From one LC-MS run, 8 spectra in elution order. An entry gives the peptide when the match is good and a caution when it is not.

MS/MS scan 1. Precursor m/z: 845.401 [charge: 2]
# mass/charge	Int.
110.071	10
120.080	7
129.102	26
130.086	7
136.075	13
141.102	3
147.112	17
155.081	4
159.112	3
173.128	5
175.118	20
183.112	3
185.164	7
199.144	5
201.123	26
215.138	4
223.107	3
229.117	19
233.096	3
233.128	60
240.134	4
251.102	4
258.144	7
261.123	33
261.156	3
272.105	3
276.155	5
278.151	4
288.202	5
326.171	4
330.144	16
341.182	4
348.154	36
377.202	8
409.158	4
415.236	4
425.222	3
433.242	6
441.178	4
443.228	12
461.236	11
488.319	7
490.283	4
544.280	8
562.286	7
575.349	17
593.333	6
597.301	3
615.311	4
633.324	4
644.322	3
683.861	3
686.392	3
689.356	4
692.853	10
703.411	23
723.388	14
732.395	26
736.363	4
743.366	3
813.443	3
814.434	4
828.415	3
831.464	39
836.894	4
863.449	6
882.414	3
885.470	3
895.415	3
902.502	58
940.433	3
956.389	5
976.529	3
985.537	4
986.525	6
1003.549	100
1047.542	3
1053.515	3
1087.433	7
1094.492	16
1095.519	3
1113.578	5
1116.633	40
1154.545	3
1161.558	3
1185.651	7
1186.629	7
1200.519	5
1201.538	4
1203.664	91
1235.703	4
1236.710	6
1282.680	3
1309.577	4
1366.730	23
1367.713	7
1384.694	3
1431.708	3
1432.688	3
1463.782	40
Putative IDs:
1. MSSPC[+71.0371]HIEMILTEK: 0.90
Taxon: Homo sapiens
Labelled peaks: {"Imm-H": 110.071, "y1-H2O": 129.102, "y1-NH3": 130.086, "y1": 147.112, "y2-H2O": 258.144, "y2": 276.155, "y3": 377.202, "y4": 490.283, "y10^2": 644.322, "y11^2": 692.853, "y12^2": 736.363, "prec-NH3^2": 836.894, "y7": 863.449, "b8": 956.389, "y8": 976.529, "b9": 1087.433, "y9": 1113.578, "b10": 1200.519, "y11": 1384.694}

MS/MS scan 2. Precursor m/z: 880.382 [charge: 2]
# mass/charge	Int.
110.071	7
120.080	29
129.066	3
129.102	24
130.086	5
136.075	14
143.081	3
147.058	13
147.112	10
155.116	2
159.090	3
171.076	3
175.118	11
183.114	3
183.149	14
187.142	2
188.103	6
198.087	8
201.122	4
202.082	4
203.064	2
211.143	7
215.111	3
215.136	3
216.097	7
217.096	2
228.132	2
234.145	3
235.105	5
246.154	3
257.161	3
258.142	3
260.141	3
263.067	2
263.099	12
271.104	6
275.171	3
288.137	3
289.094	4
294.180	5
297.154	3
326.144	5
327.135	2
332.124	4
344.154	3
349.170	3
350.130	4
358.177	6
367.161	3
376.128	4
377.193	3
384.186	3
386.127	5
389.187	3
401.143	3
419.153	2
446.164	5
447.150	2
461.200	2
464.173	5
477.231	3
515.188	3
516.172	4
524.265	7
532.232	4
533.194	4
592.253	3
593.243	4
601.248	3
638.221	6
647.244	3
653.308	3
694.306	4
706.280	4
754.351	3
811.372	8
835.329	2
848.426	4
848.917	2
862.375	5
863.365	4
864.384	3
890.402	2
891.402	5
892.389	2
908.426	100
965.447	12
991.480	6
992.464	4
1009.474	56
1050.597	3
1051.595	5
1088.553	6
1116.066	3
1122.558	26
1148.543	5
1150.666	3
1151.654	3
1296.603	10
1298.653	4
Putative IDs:
1. FDSNC[+71.0371]ITPGTEFMAR: 0.90
Taxon: Homo sapiens
Labelled peaks: {"Imm-F": 120.080, "y1": 175.118, "int IT-CO": 187.142, "int SN": 202.082, "int DS": 203.064, "int IT": 215.136, "a2": 235.105, "y2": 246.154, "int C[+71.0371]I-CO": 260.141, "b2": 263.099, "int C[+71.0371]I": 288.137, "int NC[+71.0371]": 289.094, "b3-H2O": 332.124, "b3": 350.130, "int SNC[+71.0371]": 376.128, "y3": 377.193, "b4-H2O": 446.164, "b4-NH3": 447.150, "b4": 464.173, "y4": 524.265, "b5": 638.221, "y5": 653.308, "y6": 754.351, "y7": 811.372, "b7-NH3": 835.329, "y8-NH3": 891.402, "y8": 908.426, "y9": 1009.474, "y10": 1122.558, "y11": 1296.603}

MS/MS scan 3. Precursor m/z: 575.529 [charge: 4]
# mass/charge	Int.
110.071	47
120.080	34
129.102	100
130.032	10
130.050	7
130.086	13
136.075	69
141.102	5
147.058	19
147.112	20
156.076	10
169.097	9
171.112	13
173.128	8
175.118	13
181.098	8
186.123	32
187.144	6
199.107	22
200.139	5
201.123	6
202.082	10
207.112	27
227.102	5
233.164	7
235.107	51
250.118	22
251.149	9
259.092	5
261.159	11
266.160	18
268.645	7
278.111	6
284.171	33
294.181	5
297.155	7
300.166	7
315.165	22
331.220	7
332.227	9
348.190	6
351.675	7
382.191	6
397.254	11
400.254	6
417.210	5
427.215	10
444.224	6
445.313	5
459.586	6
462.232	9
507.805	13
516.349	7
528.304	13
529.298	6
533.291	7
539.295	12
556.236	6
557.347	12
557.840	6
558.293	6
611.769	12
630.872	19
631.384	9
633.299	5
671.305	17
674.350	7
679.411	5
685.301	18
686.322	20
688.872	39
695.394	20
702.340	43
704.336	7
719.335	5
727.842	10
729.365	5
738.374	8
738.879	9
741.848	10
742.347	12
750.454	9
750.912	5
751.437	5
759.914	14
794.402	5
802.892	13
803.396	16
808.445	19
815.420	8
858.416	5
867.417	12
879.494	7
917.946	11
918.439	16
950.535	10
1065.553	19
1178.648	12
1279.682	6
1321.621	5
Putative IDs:
1. GKNYTEEEDRFLIC[+71.0371]MLHK as its M+2 isotope: 0.90
Labelled peaks: {"Imm-H": 110.071, "Imm-F": 120.080, "y1-H2O": 129.102, "y1-NH3": 130.086, "Imm-Y": 136.075, "y1": 147.112, "b2-NH3": 169.097, "b2": 186.123, "y2-H2O": 266.160, "y2": 284.171, "b3": 300.166, "y5^2": 351.675, "int MLH": 382.191, "y3": 397.254, "int C[+71.0371]MLH": 556.236, "b10^2": 611.769, "b11^2": 685.301, "y5": 702.340, "y11-H2O^2": 729.365, "y11^2": 738.374, "y11^2 isotope": 738.879, "b12^2": 741.848, "b12^2 isotope": 742.347, "y12^2": 802.892, "y12^2 isotope": 803.396, "y6": 815.420, "y13-H2O^2": 858.416, "y13^2": 867.417, "y14^2": 917.946}

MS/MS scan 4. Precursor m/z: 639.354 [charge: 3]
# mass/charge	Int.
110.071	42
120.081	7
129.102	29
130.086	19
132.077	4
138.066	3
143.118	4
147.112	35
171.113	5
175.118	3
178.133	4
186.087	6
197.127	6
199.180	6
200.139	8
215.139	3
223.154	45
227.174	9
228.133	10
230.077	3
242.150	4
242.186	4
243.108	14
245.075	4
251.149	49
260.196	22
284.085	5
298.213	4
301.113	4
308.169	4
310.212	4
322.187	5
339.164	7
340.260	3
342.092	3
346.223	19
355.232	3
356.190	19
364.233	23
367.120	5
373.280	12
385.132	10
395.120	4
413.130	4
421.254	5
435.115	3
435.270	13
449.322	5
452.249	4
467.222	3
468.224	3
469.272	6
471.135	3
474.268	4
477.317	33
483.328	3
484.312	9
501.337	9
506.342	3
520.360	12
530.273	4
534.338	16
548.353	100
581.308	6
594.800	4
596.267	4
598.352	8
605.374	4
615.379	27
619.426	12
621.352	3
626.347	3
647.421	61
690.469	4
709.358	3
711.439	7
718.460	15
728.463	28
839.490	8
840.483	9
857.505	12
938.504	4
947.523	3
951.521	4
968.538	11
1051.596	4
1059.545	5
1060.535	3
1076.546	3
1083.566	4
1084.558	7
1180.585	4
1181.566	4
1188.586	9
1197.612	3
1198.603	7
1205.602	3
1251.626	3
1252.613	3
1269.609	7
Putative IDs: no confident match

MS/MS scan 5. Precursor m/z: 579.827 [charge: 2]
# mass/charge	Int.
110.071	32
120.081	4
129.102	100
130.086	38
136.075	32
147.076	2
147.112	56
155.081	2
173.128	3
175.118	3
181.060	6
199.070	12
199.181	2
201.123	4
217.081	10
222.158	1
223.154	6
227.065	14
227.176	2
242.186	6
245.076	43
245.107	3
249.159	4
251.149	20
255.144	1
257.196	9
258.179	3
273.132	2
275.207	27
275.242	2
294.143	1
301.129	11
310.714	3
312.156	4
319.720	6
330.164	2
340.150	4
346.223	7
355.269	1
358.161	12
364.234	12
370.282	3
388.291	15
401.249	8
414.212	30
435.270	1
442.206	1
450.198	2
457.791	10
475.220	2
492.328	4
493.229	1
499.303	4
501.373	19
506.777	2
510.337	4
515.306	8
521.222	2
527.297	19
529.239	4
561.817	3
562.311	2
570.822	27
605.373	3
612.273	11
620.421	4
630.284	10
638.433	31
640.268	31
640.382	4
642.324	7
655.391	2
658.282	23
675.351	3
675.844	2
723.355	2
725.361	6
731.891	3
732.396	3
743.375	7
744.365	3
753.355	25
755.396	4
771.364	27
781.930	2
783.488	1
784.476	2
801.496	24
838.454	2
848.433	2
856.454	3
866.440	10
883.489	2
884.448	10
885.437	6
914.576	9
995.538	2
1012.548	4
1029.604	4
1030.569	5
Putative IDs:
1. EDLYHLIKK: 0.99
Bonds covered: 8 of 8 | Taxon: Homo sapiens | Residues whose order the peaks leave open: none
Labelled peaks: {"Imm-H": 110.071, "y1-H2O": 129.102, "y1-NH3": 130.086, "Imm-Y": 136.075, "y1": 147.112, "int LI-CO": 199.181, "a2": 217.081, "int HL-CO": 223.154, "b2-H2O": 227.065, "int LI": 227.176, "int IK": 242.186, "b2": 245.076, "int HL": 251.149, "y2-H2O": 257.196, "y2-NH3": 258.179, "int YH-CO": 273.132, "y2": 275.207, "int YH": 301.129, "y5^2": 319.720, "a3": 330.164, "b3-H2O": 340.150, "int LIK": 355.269, "b3": 358.161, "int HLI": 364.234, "y3-H2O": 370.282, "y3": 388.291, "y6^2": 401.249, "int LYH": 414.212, "y7^2": 457.791, "int HLIK": 492.328, "a4": 493.229, "y4": 501.373, "b8^2": 506.777, "y8^2": 515.306, "b4": 521.222, "int LYHL": 527.297, "int DLYH": 529.239, "prec-H2O^2": 570.822, "a5": 630.284, "y5": 638.433, "b5-H2O": 640.268, "b5": 658.282, "b6-H2O": 753.355, "b6": 771.364, "y6-NH3": 784.476, "y6": 801.496, "a7": 856.454, "b7-H2O": 866.440, "b7": 884.448, "y7": 914.576, "b8": 1012.548, "y8": 1029.604}

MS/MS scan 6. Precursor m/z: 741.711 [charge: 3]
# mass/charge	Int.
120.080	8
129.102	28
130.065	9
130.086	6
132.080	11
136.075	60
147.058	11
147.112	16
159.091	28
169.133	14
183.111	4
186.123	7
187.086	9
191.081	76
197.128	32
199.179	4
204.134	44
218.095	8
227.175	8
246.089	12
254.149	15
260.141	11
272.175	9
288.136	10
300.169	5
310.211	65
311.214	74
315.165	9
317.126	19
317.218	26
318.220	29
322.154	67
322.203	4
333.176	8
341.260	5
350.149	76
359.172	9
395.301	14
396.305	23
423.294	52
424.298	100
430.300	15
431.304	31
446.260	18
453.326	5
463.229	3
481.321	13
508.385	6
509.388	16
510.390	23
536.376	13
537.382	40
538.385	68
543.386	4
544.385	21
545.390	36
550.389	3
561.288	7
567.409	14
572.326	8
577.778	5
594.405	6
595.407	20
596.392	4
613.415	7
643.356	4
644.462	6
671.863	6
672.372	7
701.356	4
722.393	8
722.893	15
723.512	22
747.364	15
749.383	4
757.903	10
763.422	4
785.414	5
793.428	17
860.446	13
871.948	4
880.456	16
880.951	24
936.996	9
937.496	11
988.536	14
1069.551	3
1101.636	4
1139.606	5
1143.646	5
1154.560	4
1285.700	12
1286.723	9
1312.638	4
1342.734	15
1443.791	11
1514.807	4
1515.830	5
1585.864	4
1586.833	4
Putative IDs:
1. YWLC[+71.0371]AATGPSIKIWDLEGK as its M+1 isotope: 0.90
Taxon: Homo sapiens
Labelled peaks: {"y1-H2O": 129.102, "y1-NH3": 130.086, "Imm-Y": 136.075, "y1": 147.112, "Imm-W": 159.091, "y2-H2O": 186.123, "y2": 204.134, "y3-H2O": 315.165, "int C[+71.0371]AA": 317.126, "a2": 322.154, "y3": 333.176, "b2": 350.149, "int LC[+71.0371]A": 359.172, "y4": 446.260, "b3": 463.229, "y5": 561.288, "y11^2": 643.356, "y12^2": 671.863, "y13^2": 722.393, "y13^2 isotope": 722.893, "y6": 747.364, "y14^2": 757.903, "y15^2": 793.428, "y7": 860.446, "y16-NH3^2": 871.948, "y16^2": 880.456, "y16^2 isotope": 880.951, "y17^2": 936.996, "y17^2 isotope": 937.496, "y8": 988.536, "y9": 1101.636, "y11": 1285.700, "y12": 1342.734, "y13": 1443.791, "y14": 1514.807, "y15": 1585.864}

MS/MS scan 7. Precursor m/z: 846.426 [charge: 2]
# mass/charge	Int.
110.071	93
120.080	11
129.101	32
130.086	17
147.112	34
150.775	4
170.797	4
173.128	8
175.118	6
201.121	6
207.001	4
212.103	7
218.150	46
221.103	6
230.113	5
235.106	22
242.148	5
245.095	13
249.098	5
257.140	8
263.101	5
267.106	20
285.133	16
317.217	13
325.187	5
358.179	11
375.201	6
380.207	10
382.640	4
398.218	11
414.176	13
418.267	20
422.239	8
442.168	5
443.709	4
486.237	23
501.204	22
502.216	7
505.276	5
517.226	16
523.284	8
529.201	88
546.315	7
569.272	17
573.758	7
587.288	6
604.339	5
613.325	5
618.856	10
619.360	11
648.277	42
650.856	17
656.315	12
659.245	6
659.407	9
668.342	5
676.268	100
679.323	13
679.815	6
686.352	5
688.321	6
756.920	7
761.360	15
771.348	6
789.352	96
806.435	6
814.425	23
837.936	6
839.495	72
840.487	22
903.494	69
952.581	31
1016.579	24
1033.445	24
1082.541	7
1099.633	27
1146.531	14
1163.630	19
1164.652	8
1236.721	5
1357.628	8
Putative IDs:
1. DFEHFLPM[+15.9949]LQTVAK: 0.98
Bonds covered: 12 of 13 | Taxon: Homo sapiens | Residues whose order the peaks leave open: D1-F2
Labelled peaks: {"Imm-H": 110.071, "Imm-F": 120.080, "y1-H2O": 129.101, "y1-NH3": 130.086, "y1": 147.112, "y2-NH3": 201.121, "int QT-H2O": 212.103, "y2": 218.150, "int QT": 230.113, "a2": 235.106, "int LQ": 242.148, "b2-H2O": 245.095, "int EH-H2O": 249.098, "int HF-CO": 257.140, "b2": 263.101, "int EH": 267.106, "int HF": 285.133, "y3": 317.217, "int LPM[+15.9949]": 358.179, "int HFL": 398.218, "int FEH": 414.176, "y4": 418.267, "b7^2": 443.709, "int PM[+15.9949]LQ": 486.237, "a4": 501.204, "b8^2": 517.226, "b4": 529.201, "y5": 546.315, "b9^2": 573.758, "int PM[+15.9949]LQT": 587.288, "y11-CH4SO^2": 618.856, "y11-CH4SO^2 isotope": 619.360, "a5": 648.277, "y11^2": 650.856, "y6": 659.407, "b5": 676.268, "b11-H2O^2": 679.323, "b11-NH3^2": 679.815, "int PM[+15.9949]LQTV": 686.352, "b11^2": 688.321, "a6": 761.360, "b6-H2O": 771.348, "b6": 789.352, "y7": 806.435, "prec-CH4SO^2": 814.425, "y8-CH4SO": 839.495, "y8": 903.494, "y9-CH4SO": 952.581, "y9": 1016.579, "b8": 1033.445, "b9": 1146.531, "y10": 1163.630, "b11-H2O": 1357.628}

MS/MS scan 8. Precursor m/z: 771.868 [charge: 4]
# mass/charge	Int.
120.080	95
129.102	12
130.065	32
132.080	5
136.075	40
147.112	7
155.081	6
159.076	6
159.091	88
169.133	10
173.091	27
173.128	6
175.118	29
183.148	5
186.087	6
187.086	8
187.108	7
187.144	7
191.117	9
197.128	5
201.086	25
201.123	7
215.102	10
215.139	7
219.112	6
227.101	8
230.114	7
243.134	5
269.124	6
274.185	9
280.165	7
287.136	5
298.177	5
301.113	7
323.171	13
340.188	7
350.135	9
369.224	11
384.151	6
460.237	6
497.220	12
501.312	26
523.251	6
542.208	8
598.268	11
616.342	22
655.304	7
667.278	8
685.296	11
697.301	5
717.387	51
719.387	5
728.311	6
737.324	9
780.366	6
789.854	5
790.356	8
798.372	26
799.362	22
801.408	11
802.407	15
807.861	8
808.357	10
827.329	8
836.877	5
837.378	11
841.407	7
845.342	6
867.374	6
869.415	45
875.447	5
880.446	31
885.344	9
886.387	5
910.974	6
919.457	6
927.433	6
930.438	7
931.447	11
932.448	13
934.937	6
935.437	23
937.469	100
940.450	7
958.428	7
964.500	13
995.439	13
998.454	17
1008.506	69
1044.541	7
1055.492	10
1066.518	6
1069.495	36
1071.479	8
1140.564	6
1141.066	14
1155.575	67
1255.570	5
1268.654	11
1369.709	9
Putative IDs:
1. AEPPQC[+71.0371]TSLAWSADGQTLFAGYTDNLVR as its M+2 isotope: 0.90
Taxon: Homo sapiens
Labelled peaks: {"Imm-F": 120.080, "Imm-Y": 136.075, "int SA": 159.076, "Imm-W": 159.091, "a2": 173.091, "int SL-CO": 173.128, "y1": 175.118, "int GQ": 186.087, "int TL-CO": 187.144, "int FA-CO": 191.117, "int TL-H2O": 197.128, "b2": 201.086, "int SL": 201.123, "int TL": 215.139, "int FA": 219.112, "int EP": 227.101, "int QT": 230.114, "int GQT-H2O": 269.124, "y2": 274.185, "int GQT": 287.136, "int DGQ": 301.113, "int PPQ": 323.171, "y8-H2O^2": 460.237, "y4": 501.312, "b5": 523.251, "int PPQC[+71.0371]T": 598.268, "y5": 616.342, "int PPQC[+71.0371]TS": 685.296, "b6": 697.301, "y6": 717.387, "b8-H2O": 867.374, "y7": 880.446, "y8-H2O": 919.457, "y8": 937.469, "b9": 998.454, "y9": 1008.506, "b10": 1069.495, "y10": 1155.575, "b11": 1255.570, "y11": 1268.654, "y12": 1369.709}

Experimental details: Material from Homo sapiens was analysed. The sample: strain: A549; material: cell lysate immunoprecipitate; genotype: FGFR3 overexpression; extract: anti-FLAG immunoprecipitation. Proteins were cut into peptides with trypsin. Which instrument and fragmentation? Orbitrap Exploris 480 and HCD.